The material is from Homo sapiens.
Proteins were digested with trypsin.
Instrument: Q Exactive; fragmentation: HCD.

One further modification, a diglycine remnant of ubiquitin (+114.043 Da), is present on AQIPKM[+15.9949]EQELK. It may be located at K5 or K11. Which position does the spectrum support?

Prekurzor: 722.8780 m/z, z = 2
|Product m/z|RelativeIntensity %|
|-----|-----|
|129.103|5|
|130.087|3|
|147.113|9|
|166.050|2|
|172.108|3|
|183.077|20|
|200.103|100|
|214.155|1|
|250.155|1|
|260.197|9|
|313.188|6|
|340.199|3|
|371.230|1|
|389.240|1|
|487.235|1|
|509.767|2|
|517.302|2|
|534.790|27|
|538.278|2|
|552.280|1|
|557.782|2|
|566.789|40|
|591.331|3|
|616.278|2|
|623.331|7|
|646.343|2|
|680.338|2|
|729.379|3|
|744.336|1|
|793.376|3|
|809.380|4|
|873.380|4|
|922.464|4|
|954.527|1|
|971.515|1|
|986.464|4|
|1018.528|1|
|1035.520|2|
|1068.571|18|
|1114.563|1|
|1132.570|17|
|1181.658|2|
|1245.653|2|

With the modification at K5, the peptide reads AQIPK[+114.0429]M[+15.9949]EQELK. Fits K5, not K11: y1 at 147.113, y2 at 260.197 and y6 at 793.376.

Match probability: 99%
Interpreted peaks:
200.103 → b2
566.789 → y8(2+)
534.790 → y8-CH4SO(2+)
183.077 → b2-NH3
1068.571 → y8-CH4SO
1132.570 → y8
260.197 → y2
147.113 → y1
623.331 → y9(2+)
313.188 → b3
129.103 → y1-H2O
873.380 → internal PK[+114.0429]M[+15.9949]EQE
793.376 → y6
130.087 → y1-NH3
340.199 → internal PK[+114.0429]
591.331 → y9-CH4SO(2+)
172.108 → a2
729.379 → y6-CH4SO
1181.658 → y9-CH4SO
646.343 → y5
1035.520 → y7
616.278 → internal PK[+114.0429]M[+15.9949]E
517.302 → y4
1245.653 → y9
557.782 → y8-H2O(2+)
744.336 → internal PK[+114.0429]M[+15.9949]EQ
389.240 → y3
371.230 → y3-H2O
487.235 → internal PK[+114.0429]M[+15.9949]
1114.563 → y8-H2O
971.515 → y7-CH4SO